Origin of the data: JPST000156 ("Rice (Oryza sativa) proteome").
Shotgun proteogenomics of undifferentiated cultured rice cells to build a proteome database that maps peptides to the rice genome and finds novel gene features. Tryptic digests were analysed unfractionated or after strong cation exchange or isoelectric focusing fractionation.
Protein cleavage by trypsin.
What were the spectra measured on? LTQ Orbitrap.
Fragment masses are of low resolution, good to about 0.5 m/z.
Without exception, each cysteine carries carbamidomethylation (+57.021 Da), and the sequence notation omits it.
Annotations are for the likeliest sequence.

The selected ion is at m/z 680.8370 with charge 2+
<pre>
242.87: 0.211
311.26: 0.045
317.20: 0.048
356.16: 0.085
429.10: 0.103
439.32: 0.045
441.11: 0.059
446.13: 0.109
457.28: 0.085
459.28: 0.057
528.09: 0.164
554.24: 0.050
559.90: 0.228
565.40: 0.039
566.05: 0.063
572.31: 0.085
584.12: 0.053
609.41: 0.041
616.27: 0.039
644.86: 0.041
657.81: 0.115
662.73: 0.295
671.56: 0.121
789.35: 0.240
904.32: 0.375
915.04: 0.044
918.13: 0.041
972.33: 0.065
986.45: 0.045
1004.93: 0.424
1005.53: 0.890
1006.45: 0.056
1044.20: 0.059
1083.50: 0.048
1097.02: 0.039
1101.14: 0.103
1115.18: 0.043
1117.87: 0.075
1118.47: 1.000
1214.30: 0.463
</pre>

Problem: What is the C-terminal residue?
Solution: K, that is, lysine.

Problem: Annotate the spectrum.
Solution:
1118.47	y10+
1005.53	y9+
1214.30	b11+
904.32	y8+
789.35	y7+
559.90	y10++
242.87	b2+
671.56	prec-H2O++
446.13	y4+
429.10	y4-NH3+ or a4+
457.28	b4+
572.31	b5+
356.16	b3+
1044.20	b9+
1006.45	y9+ iso1
554.24	b5-H2O+
317.20	y3+
439.32	b4-H2O+

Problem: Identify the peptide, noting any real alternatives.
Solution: {"IEITDDPMEAVK": "very high, 99%"}

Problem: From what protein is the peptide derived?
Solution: ornithine carbamoyltransferase (OsJ_08078, A0A8J8XQK2), residues 266 to 277.